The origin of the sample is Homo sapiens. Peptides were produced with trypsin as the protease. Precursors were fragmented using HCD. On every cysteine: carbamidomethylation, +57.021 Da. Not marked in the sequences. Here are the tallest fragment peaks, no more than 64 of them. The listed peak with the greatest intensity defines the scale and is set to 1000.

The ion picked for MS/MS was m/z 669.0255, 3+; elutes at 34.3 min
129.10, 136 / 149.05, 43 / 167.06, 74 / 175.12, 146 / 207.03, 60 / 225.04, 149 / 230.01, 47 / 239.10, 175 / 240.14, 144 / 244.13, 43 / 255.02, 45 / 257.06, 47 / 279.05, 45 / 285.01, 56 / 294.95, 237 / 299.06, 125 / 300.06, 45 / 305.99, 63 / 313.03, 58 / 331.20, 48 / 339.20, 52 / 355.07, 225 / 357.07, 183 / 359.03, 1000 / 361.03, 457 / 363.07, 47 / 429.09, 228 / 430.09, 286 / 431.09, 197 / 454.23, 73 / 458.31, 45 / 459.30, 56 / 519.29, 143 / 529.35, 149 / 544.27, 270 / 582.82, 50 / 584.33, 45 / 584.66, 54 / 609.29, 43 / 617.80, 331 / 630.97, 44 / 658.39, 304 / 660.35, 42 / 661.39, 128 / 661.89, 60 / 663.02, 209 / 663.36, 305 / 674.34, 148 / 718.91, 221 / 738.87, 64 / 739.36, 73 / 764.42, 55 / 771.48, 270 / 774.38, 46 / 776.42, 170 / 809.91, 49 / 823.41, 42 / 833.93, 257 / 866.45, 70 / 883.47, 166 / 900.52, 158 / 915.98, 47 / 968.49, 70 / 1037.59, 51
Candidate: [-17.0265]-QKVDDDRKHEIEAAIVR (very high)
Formula: C85H141N27O29
Monoisotopic mass: 2004.0389 Da
Precursor mass error: +7.9 ppm
Explained intensity: 47%
Protein match: Cullin-3 (CUL3, Q13618)
Species: Homo sapiens
Order not fixed by the main ion series: Q1-K2, R7-K8
Fragment matches:
m/z 617.80: b10++
m/z 663.36: p-NH3+++
m/z 658.39: y6
m/z 544.27: b9-H2O++
m/z 771.48: y7
m/z 833.93: y14++
m/z 718.91: y12++
m/z 663.02: p-H2O+++
m/z 776.42: y13++
m/z 883.47: y15++
m/z 900.52: y8
m/z 529.35: y5
m/z 674.34: b11++
m/z 175.12: y1
m/z 240.14: b2
m/z 519.29: y9++
m/z 661.39: y11++
m/z 454.23: b4
m/z 866.45: b15++
m/z 968.49: b8
m/z 738.87: b12++
m/z 339.20: b3
m/z 1037.59: y9
m/z 809.91: b14++
m/z 915.98: b16++
m/z 774.38: b13++
m/z 458.31: y4
m/z 609.29: b10-NH3++